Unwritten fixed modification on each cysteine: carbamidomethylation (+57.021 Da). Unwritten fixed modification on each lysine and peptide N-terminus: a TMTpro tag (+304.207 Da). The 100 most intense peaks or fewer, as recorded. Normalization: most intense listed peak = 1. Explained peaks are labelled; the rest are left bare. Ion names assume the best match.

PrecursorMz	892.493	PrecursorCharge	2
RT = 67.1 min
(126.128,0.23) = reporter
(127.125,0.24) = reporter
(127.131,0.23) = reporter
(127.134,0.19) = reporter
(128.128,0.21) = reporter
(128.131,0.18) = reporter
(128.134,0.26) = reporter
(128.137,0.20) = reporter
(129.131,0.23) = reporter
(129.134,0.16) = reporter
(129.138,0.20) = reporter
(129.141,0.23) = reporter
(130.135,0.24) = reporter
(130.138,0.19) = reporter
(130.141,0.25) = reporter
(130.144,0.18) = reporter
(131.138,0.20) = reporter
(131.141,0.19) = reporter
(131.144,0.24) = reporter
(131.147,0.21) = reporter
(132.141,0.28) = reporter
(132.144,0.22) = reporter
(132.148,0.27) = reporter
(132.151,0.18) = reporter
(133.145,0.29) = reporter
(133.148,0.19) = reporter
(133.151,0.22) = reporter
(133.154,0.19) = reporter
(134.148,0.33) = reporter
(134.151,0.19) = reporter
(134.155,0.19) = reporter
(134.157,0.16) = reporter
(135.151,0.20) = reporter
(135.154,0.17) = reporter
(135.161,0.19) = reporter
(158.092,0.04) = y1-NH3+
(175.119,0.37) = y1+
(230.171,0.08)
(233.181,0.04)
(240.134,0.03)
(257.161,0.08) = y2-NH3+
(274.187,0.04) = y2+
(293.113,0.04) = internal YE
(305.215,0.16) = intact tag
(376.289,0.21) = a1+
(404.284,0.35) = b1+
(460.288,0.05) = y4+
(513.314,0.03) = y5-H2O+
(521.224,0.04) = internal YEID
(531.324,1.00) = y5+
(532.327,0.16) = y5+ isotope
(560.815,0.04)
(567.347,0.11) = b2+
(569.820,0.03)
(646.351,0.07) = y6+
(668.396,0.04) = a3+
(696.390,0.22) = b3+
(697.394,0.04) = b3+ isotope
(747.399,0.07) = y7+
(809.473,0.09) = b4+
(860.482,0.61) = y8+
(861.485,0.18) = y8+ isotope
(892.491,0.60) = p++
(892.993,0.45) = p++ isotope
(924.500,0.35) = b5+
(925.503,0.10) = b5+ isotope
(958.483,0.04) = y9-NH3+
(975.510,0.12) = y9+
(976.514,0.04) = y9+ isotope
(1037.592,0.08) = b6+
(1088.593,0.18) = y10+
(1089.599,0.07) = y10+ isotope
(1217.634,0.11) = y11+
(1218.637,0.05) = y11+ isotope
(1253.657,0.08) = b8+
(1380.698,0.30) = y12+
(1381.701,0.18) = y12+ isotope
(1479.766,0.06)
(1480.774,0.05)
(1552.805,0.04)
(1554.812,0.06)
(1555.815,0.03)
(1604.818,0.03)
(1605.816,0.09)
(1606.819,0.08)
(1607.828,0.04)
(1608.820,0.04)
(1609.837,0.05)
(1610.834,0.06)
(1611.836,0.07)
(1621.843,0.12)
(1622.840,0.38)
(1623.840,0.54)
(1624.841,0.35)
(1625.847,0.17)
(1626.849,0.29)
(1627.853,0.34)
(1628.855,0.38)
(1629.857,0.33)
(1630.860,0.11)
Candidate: VYEIDITDASVVR (0.99)
Modifications: only the fixed ones | Calculated mass: 1782.9688 Da | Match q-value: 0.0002 | Protein match: WD repeat-containing protein 70 (WDR70, Q9NW82) | Protein's organism: Homo sapiens

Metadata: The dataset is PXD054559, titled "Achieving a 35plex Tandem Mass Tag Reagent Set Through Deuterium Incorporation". Sampled organism(s): Homo sapiens. Recorded for this sample: material: cells. Peptides were generated by digestion with trypsin. Fragmentation was done with HCD.